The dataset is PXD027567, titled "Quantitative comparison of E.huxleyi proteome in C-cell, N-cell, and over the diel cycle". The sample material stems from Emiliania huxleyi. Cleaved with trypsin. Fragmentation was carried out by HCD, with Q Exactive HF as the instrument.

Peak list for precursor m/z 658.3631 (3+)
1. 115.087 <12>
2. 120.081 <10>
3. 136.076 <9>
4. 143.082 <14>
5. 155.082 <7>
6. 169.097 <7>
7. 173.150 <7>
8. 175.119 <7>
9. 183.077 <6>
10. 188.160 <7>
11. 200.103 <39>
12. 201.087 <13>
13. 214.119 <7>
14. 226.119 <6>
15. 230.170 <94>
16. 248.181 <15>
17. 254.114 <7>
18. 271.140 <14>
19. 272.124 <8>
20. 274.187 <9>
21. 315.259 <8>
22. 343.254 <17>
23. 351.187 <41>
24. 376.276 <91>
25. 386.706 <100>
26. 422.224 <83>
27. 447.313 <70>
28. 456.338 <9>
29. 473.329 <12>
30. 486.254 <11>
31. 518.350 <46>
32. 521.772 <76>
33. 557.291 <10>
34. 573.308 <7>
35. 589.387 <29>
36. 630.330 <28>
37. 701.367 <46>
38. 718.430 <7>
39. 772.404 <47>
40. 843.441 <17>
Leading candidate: (tmt)-EAEAAAAAQK(tmt)AEAAAAA (prob. 0.90)
Elemental formula: C78[13C]8H143N21[15N]2O29
Explained intensity: 24%
Bond coverage: 4 of 16
Order not shown by the fragments: E1-A4, A8-A17
Interpreted peaks: cleaved tag (230.170), b6 (772.404), b5 (701.367), b4 (630.330), b7 (843.441), y2-H2O (143.082), y3-H2O (214.119)